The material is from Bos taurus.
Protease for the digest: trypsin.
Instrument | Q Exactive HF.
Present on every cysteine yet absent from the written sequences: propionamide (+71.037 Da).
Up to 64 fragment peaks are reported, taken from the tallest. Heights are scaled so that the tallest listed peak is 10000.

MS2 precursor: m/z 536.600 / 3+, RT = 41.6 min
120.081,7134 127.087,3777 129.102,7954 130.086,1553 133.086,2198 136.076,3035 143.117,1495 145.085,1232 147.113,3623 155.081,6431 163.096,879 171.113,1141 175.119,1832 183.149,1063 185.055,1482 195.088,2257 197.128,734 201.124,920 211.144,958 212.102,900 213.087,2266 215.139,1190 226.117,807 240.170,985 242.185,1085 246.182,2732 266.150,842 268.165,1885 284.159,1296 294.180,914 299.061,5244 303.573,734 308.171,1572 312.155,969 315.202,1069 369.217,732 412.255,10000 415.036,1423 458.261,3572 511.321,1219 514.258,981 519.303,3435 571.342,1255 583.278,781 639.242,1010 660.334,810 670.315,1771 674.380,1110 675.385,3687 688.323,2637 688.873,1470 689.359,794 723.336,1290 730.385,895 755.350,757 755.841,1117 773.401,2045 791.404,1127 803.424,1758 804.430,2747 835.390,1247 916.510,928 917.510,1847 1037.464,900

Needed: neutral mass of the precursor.
Neutral mass: 1606.778 Da; formula: (m/z − 1.00728) × 3.

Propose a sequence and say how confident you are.
VREESSFSDIPDVK
Confidence: 99%
Lower-ranked matches: none close

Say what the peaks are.
- 147.11: y1 +K
- 246.18: y2 +V
- 458.26: y4 +PD
- 571.34: y5 +I
- 773.40: y7 +SD
- 514.26: b4
- 688.32: b6 +SS
- 835.39: b7 +F
- 1037.46: b9 +SD
- 129.10: y1-H2O
- 130.09: y1-NH3
- 120.08: b2-NH3 2+
- 583.28: b5-H2O
- 670.32: b6-H2O
- 660.33: a6
- 312.16: internal-PDV
Probable co-eluting peptide: GPLEYVPPAK (2+, m/z 535.80): b2 155.08, b3 268.17, y3 315.20, y4 412.26, y5 511.32, y6 674.38, y7 803.42, y8 916.51